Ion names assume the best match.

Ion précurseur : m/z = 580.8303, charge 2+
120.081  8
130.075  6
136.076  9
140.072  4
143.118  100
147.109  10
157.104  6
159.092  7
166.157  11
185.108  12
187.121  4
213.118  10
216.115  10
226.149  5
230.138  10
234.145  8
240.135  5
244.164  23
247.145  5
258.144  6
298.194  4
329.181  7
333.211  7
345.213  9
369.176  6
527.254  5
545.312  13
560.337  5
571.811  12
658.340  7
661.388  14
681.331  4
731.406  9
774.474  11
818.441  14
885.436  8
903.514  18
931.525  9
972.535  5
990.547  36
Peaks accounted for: 143.12 is a1, 234.15 is y2, 240.14 is b2-H2O, 258.14 is b2, 329.18 is int. ITN, 333.21 is y3, 369.18 is b3-H2O, 560.34 is y5, 661.39 is y6, 774.47 is y7, 903.51 is y8, 972.54 is y9-H2O, 990.55 is y9
Potential peptides:
- [Carbamidomethyl]-ISEITNIVSK: 80%
Neutral mass: 1159.646 Da

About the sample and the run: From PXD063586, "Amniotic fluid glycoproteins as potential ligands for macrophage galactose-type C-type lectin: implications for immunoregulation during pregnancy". The sample originates from Homo sapiens. Recorded for this sample: material: amniotic fluid. Protein cleavage by trypsin. Run on Orbitrap Exploris 480.